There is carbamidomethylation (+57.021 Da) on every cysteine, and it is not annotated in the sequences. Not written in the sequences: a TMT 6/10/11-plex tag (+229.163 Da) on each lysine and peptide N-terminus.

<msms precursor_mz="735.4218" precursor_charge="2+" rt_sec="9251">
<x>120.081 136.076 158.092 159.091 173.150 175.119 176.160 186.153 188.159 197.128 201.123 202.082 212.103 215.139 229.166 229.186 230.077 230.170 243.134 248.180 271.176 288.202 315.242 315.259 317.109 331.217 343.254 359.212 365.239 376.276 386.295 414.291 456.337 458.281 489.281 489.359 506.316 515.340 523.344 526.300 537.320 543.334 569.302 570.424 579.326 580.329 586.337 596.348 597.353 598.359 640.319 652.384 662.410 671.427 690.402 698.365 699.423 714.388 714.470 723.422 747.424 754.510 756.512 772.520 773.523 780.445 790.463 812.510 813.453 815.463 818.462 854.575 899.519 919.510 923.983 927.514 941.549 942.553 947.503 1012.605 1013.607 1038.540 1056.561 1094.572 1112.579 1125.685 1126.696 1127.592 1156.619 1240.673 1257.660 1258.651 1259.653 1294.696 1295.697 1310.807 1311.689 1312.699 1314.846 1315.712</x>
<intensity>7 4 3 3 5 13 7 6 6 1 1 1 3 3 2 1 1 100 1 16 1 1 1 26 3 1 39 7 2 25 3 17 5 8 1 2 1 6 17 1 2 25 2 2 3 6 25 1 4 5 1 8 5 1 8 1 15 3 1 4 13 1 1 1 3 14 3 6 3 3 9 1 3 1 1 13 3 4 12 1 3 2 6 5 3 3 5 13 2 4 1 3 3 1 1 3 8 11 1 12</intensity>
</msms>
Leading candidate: LAEFGAEFK
Match probability: 99%
Elemental formula: C64[13C]8H110N12[15N]2O18
Bond coverage: 8 of 8
From protein: Bis(monoacylglycero)phosphate synthase CLN5 (CLN5, O75503)
Location: 242-250
Precursor neutral mass: 1468.829 Da
Order not shown by the fragments: none
Identified fragments: 376.28 -> y1, 523.34 -> y2, 652.38 -> y3, 723.42 -> y4, 780.45 -> y5, 927.51 -> y6, 1056.56 -> y7, 1127.59 -> y8, 343.25 -> b1, 414.29 -> b2, 543.33 -> b3, 690.40 -> b4, 747.42 -> b5, 818.46 -> b6, 947.50 -> b7, 1094.57 -> b8, 506.32 -> y2-NH3, 1038.54 -> y7-H2O, 315.26 -> a1, 386.30 -> a2, 515.34 -> a3, 662.41 -> a4, 790.46 -> a6, 919.51 -> a7, 120.08 -> immonium F, 230.17 -> tag ion

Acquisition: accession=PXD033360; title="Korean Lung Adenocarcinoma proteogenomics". Sample origin: Homo sapiens. The sample: material: lung tissue; clinical group: never-smoker lung adenocarcinoma without EGFR or ALK alteration; extract: tryptic peptides, high-pH reversed-phase fraction, global proteome; fraction: 5. Digested with trypsin. Instrument: Q Exactive; fragmentation: HCD.